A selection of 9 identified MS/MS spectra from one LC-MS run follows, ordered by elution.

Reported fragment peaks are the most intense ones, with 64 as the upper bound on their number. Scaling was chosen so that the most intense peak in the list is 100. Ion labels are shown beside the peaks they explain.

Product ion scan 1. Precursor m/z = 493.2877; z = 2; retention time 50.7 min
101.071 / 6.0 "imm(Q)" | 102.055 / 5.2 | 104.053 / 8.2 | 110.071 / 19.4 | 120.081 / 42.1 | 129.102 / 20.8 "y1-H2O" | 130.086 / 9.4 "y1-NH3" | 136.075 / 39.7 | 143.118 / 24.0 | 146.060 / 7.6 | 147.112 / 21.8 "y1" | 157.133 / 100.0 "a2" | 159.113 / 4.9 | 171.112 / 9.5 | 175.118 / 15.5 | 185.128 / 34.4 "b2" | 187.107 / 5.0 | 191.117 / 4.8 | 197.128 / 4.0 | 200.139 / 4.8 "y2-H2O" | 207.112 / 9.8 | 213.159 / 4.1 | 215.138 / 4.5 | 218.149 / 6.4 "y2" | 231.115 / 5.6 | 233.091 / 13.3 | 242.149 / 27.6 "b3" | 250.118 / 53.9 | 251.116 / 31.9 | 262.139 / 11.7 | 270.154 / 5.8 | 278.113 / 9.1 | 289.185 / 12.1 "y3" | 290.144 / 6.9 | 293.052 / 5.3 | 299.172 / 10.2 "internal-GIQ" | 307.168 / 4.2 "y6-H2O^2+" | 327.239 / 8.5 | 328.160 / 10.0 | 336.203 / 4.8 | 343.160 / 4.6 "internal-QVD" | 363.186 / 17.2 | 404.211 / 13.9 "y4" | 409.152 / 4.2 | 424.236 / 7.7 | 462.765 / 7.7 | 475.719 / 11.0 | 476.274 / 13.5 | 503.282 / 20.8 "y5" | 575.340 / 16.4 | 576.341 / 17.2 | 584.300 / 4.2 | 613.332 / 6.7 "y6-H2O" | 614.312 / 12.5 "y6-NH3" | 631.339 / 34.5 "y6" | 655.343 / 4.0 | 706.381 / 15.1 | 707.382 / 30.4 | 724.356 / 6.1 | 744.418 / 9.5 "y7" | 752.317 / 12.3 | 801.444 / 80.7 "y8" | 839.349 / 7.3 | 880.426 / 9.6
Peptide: ALGIQVDAAK
P(correct): 0.99
Molecular formula: C43H76N12O14; Mass error: +0.5 ppm; Backbone bonds with an ion: 8 of 9; Protein match: Dihydrolipoyl dehydrogenase (AXG93_369s1030, A0A176VSI1); Stretches of unproven order: A1-L2
Likely interfering peptide: NYMVLTDK/2 at m/z 492.25, with y2 at 262.139; b2 at 278.113; y3 at 363.186; b3 at 409.152; y4 at 476.274; y5 at 575.340; y6 at 706.381

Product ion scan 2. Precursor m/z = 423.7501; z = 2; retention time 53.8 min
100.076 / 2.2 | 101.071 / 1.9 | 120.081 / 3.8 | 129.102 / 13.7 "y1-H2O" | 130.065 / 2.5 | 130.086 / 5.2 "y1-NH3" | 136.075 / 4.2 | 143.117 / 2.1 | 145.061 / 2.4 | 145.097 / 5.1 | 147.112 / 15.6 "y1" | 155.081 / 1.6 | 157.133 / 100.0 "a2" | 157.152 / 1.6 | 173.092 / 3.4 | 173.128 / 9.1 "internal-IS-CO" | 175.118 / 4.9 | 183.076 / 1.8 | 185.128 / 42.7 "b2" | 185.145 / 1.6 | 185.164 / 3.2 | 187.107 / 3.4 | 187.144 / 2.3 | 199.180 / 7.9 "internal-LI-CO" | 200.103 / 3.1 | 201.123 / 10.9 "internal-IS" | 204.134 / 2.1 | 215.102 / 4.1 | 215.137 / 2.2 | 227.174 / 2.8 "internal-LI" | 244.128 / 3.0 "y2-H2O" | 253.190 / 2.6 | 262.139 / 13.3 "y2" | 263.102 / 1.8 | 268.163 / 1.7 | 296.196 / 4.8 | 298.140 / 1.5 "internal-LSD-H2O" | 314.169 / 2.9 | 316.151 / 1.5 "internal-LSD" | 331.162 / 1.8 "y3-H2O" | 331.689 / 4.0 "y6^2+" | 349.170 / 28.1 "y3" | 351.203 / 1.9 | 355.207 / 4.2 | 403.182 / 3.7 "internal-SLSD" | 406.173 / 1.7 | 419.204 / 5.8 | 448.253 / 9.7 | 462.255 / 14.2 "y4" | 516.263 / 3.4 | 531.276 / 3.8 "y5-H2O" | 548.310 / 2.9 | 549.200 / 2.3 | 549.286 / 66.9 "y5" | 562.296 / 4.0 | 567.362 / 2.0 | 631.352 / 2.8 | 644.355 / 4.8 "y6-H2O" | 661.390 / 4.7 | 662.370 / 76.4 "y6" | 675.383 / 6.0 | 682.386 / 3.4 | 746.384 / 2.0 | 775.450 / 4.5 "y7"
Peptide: ALISLSDK
P(correct): 0.99
Molecular formula: C37H67N9O13; Mass error: -0.2 ppm; Backbone bonds with an ion: 7 of 7; Stretches of unproven order: none
Likely interfering peptide: ATLNPFGK/2 at m/z 424.24, with b2 at 173.092; y2 at 204.134; y3 at 351.203; y4 at 448.253; y5 at 562.296; y6 at 675.383

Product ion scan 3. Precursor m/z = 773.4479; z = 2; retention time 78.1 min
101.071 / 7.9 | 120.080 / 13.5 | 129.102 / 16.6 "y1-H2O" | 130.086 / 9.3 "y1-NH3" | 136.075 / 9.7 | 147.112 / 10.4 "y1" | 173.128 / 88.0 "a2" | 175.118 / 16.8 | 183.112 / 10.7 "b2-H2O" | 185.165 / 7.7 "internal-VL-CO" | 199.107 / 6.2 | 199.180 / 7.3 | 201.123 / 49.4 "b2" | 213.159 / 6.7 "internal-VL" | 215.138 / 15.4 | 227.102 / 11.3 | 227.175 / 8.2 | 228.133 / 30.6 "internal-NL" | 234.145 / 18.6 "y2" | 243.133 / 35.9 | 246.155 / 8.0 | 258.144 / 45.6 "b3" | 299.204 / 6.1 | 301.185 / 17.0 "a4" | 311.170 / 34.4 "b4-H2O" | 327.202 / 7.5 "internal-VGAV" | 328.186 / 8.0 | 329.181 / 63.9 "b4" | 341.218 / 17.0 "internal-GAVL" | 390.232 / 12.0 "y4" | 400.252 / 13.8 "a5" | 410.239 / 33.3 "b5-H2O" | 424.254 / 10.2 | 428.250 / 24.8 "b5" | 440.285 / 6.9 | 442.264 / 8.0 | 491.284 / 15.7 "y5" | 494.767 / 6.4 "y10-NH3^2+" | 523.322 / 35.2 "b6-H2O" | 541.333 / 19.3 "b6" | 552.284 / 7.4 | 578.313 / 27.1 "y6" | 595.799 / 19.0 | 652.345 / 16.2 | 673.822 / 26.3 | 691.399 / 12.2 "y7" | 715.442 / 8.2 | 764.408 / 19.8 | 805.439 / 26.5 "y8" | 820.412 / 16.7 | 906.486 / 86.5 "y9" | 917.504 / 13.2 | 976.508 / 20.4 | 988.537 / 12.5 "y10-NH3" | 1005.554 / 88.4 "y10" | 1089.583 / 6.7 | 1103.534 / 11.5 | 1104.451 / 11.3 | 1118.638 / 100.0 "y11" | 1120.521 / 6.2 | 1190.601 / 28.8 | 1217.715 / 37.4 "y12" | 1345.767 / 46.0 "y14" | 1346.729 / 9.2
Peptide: TVGAVLVTNLSTGVSK
P(correct): 0.99
Molecular formula: C67H120N18O23; Mass error: +2.5 ppm; Backbone bonds with an ion: 13 of 15; Stretches of unproven order: T1-V2, G13-V14

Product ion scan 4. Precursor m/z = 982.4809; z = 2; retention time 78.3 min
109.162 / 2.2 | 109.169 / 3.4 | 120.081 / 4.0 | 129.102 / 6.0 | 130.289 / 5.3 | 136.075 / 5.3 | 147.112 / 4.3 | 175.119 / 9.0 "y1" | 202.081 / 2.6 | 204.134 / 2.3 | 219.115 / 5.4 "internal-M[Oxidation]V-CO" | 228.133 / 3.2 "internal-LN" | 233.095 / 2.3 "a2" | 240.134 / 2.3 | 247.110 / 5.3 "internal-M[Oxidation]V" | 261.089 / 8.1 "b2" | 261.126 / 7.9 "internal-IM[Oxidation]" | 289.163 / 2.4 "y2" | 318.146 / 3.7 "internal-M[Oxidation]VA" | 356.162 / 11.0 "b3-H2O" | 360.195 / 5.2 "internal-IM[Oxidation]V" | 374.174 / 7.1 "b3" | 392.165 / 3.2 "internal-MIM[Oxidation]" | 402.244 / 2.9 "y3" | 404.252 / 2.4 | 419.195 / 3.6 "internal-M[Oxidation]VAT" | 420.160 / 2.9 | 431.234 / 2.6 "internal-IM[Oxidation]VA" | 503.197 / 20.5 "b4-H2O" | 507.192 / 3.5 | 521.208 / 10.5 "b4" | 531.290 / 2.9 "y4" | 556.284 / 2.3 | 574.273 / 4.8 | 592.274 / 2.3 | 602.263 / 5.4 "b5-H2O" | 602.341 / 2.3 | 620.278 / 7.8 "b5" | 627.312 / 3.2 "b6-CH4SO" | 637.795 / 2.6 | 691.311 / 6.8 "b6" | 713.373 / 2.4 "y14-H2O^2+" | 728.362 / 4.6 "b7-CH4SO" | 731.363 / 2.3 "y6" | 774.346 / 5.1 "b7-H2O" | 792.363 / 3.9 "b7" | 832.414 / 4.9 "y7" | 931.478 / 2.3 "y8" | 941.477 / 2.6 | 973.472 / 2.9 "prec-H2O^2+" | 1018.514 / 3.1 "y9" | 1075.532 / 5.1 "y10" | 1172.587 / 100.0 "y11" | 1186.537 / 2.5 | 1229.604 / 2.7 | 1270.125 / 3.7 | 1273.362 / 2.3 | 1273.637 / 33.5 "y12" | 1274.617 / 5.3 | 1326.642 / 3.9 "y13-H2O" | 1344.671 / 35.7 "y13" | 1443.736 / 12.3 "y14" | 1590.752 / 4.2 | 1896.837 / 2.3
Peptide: EMIM[Oxidation]VATPGSVTEAELNR
P(correct): 0.99
Molecular formula: C81H138N22O30S2; Mass error: +4.2 ppm; Backbone bonds with an ion: 15 of 17; Protein match: Alpha-MPP (AXG93_2931s1140, A0A176VX73); Stretches of unproven order: E1-M2, E13-A14

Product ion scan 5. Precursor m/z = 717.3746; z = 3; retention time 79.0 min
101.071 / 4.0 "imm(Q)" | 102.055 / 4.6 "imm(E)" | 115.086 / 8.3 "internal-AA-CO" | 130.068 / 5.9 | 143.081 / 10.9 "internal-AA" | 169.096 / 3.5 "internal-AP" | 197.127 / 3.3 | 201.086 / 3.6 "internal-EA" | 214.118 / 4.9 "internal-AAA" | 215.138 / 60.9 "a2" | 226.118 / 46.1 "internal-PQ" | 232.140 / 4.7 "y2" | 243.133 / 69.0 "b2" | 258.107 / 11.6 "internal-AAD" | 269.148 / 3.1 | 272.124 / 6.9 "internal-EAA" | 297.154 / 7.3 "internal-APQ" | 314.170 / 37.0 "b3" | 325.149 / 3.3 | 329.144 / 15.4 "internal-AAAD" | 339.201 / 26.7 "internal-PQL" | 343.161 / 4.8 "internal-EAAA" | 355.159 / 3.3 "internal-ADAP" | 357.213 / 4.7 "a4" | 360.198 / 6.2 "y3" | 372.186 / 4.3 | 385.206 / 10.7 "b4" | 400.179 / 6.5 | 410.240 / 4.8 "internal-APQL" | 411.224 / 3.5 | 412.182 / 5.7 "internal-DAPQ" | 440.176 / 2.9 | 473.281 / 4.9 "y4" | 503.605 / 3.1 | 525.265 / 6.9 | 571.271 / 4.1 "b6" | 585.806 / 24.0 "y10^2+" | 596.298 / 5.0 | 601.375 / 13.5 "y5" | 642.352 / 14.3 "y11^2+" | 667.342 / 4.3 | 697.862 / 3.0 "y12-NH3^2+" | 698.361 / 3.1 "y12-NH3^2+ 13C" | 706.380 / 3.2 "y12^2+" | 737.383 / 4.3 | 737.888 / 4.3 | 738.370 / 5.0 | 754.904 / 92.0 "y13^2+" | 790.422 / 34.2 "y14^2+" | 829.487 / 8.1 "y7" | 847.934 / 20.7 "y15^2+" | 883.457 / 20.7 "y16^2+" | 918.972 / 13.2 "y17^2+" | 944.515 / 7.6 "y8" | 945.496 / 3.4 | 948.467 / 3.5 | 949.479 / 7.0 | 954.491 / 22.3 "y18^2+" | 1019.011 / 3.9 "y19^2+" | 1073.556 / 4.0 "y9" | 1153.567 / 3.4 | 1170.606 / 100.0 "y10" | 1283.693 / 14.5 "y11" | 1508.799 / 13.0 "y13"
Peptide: LEAAADAPQLPEDLDKLQGR
P(correct): 0.99
Molecular formula: C92H152N26O33; Mass error: +0.2 ppm; Backbone bonds with an ion: 17 of 19; Protein match: Plastid lipid-associated protein/fibrillin conserved domain-containing protein (AXG93_4225s1550, A0A176WRV5); Stretches of unproven order: L14-D15, G19-R20

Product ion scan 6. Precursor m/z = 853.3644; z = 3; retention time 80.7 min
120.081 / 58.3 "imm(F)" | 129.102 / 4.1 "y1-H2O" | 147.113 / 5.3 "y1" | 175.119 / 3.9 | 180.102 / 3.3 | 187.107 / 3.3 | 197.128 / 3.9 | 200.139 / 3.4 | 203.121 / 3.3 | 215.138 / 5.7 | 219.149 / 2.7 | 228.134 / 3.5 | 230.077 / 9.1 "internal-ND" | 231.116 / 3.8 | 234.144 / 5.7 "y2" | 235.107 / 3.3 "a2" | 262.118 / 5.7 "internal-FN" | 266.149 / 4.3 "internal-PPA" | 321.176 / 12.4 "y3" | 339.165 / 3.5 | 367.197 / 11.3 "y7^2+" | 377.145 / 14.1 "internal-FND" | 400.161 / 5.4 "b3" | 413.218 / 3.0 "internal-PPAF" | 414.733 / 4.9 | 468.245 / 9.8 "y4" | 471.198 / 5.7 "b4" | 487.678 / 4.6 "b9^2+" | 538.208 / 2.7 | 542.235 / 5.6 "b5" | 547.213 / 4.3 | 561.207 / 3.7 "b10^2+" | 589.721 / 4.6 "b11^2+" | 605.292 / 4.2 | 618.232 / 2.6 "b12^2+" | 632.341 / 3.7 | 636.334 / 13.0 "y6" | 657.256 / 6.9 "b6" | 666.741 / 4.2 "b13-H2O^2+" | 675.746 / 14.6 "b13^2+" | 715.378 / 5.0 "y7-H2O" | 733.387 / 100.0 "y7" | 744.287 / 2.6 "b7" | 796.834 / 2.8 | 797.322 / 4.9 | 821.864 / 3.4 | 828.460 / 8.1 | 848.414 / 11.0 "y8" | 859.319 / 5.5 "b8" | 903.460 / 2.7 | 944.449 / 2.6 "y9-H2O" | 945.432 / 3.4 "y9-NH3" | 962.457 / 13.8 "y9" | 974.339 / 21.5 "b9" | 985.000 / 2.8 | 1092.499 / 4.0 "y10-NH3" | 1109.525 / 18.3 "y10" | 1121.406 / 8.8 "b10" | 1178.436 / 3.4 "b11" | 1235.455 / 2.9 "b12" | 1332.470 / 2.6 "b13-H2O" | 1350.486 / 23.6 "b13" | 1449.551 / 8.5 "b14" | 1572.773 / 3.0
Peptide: FDHAADSDDFGGDVFNDPPAFSSK
P(correct): 0.99
Molecular formula: C113H152N28O41; Mass error: +1.7 ppm; Backbone bonds with an ion: 20 of 23; Stretches of unproven order: F1-H3, P19-A20

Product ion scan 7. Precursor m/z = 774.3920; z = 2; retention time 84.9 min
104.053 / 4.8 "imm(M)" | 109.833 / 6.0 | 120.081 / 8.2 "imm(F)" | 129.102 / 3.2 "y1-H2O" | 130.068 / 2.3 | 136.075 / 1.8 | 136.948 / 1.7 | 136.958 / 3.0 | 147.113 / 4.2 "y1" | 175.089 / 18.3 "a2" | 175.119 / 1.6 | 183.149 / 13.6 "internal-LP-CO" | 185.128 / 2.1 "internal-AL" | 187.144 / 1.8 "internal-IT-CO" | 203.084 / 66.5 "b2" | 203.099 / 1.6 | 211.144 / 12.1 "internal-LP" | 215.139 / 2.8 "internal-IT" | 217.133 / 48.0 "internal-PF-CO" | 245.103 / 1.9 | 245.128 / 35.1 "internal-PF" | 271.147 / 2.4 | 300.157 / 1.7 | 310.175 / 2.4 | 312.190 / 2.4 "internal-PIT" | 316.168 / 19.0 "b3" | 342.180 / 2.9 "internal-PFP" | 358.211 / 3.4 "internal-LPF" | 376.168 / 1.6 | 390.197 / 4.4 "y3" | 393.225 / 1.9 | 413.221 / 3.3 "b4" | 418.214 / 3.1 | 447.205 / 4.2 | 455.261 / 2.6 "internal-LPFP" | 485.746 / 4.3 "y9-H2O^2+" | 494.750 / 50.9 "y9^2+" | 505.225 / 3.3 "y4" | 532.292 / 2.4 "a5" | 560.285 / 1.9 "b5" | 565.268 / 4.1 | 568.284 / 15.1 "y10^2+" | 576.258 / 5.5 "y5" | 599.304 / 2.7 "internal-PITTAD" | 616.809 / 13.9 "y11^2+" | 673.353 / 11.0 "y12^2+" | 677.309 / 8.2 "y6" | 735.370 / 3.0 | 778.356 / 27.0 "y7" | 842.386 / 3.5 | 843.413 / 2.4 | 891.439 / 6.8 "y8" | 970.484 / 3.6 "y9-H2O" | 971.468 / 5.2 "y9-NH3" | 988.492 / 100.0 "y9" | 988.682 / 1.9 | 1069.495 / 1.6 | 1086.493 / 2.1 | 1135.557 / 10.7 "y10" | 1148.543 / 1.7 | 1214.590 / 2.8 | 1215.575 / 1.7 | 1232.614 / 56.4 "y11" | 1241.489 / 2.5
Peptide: MALPFPITTADNEK
P(correct): 0.99
Molecular formula: C69H110N16O22S; Mass error: -0.4 ppm; Backbone bonds with an ion: 11 of 13; Protein match: Aminoacyl-transfer RNA synthetases class-II family profile domain-containing protein (AXG93_1913s1870, A0A176WL36); Stretches of unproven order: M1-A2, N12-E13

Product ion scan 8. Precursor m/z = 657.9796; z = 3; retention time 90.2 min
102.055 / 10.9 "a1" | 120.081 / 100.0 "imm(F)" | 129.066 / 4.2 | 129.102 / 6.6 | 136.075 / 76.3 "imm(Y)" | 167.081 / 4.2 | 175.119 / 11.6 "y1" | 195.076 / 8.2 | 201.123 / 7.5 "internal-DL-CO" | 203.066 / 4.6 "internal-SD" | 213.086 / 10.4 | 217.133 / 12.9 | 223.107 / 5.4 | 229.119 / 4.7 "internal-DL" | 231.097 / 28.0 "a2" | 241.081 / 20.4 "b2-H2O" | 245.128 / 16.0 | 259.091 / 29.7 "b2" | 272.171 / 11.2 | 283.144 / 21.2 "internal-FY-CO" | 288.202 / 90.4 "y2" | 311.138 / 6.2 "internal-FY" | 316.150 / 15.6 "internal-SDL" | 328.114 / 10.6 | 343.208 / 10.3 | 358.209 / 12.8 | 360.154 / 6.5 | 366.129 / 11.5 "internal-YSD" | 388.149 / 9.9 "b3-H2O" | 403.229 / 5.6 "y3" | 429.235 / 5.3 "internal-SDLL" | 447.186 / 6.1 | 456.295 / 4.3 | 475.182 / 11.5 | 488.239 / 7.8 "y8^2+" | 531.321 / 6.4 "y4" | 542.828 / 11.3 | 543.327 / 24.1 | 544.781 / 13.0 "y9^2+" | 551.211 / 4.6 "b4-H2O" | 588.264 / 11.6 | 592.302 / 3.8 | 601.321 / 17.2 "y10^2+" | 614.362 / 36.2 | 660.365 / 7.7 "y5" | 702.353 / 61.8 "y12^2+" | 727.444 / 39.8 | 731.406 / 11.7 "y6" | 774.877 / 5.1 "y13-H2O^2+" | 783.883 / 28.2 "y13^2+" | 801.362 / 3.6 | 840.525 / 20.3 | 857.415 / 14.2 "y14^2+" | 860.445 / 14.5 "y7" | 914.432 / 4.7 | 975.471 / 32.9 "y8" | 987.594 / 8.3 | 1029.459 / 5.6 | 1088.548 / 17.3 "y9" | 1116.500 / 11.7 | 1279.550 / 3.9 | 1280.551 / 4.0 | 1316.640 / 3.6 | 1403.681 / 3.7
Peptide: EEFYSDLLDEAEKDIR
P(correct): 0.99
Molecular formula: C86H130N20O33; Mass error: +3.1 ppm; Backbone bonds with an ion: 13 of 15; Protein match: Cobalamin-independent methionine synthase MetE C-terminal/archaeal domain-containing protein (MARPO_0028s0065, A0A2R6X9I8); Stretches of unproven order: S5-D6

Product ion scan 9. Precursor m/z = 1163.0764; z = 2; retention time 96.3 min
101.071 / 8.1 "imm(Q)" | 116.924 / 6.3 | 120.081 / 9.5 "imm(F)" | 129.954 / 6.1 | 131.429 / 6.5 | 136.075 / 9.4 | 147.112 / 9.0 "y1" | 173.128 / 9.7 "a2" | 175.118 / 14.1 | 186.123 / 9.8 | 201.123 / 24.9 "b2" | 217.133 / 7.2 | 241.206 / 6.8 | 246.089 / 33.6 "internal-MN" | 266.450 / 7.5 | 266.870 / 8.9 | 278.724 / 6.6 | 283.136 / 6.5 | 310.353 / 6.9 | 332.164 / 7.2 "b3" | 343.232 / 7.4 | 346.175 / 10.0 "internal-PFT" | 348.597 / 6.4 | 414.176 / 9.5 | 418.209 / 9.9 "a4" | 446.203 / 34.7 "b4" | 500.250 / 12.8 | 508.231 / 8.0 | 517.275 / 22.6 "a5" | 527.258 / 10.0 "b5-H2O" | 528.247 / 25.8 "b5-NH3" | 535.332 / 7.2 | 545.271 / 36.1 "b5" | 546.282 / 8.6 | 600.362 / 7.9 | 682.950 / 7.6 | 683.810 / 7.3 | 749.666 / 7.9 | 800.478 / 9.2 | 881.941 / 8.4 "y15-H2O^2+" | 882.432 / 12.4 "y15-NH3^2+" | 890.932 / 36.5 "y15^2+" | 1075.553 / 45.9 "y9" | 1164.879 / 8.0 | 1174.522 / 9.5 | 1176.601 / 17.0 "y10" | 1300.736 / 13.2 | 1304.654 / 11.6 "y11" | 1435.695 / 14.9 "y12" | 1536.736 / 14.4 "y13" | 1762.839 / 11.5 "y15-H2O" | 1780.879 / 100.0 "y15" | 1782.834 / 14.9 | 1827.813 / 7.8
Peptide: SLMNVPFTMQTPELEAEFIK
P(correct): 0.99
Molecular formula: C105H165N23O32S2; Mass error: -2.1 ppm; Backbone bonds with an ion: 10 of 19; Stretches of unproven order: S1-L2, P6-F7, P12-I19

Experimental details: The sample under study is from Marchantia polymorpha. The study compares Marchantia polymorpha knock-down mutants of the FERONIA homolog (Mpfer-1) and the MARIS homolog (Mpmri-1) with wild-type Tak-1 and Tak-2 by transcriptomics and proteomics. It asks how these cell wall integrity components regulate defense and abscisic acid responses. Sample conditions: run type: fraction series; material: thallus with rhizoids; pooled conditions: Tak-1, Tak-2, Mpfer-1, Mpmri-1; extract: strong cation exchange fractionation; fraction: SCX fraction 6. The proteins were cleaved with trypsin. The instrument was Q Exactive Plus, and the fragmentation method was HCD.